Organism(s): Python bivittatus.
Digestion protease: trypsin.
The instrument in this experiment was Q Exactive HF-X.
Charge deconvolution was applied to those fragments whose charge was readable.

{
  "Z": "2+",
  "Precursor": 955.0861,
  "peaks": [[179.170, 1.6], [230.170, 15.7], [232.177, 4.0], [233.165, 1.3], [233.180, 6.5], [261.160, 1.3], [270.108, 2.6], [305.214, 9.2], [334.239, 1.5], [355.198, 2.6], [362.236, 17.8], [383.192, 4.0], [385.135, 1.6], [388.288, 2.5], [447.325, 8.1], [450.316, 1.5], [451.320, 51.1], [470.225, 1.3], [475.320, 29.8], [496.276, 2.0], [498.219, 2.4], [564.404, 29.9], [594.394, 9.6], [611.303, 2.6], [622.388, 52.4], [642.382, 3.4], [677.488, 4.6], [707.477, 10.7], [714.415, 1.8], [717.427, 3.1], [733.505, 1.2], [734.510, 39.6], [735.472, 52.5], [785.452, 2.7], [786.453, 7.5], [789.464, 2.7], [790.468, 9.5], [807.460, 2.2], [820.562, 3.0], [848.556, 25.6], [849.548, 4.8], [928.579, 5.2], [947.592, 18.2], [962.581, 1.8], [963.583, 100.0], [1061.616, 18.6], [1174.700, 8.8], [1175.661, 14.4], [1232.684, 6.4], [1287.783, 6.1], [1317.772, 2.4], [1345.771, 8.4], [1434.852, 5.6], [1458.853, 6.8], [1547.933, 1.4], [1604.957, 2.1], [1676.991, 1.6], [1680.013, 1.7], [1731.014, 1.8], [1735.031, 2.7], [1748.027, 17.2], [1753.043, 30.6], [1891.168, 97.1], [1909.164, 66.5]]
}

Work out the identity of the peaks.
int(LF-CO) at 233.165, int(LF) at 261.160, int(PN[Deamidated]G) at 270.108, whole tag at 305.214, a1+ at 334.239, b1+ at 362.236, int(PN[Deamidated]GI) at 383.192, int(DPN[Deamidated]G) at 385.135, a2+ at 447.325, y1+ at 451.320, b2+ at 475.320, int(PN[Deamidated]GII) at 496.276, y2+ at 564.404, a3+ at 594.394, b3+ at 622.388, y3+ at 677.488, a4+ at 707.477, y4+ at 734.510, b4+ at 735.472, a5+ at 820.562, b5+ at 848.556, b6+ at 963.583, y7+ at 1061.616, y8+ at 1174.700, b8+ at 1175.661, b9+ at 1232.684, y9+ at 1287.783, a10+ at 1317.772, b10+ at 1345.771, y10+ at 1434.852, b11+ at 1458.853, y11+ at 1547.933, precursor+ at 1909.164

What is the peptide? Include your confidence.
[TMTpro]-GLFIIDPN[Deamidated]GIIK[TMTpro]
How sure: firm

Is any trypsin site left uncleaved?
The peptide contains none.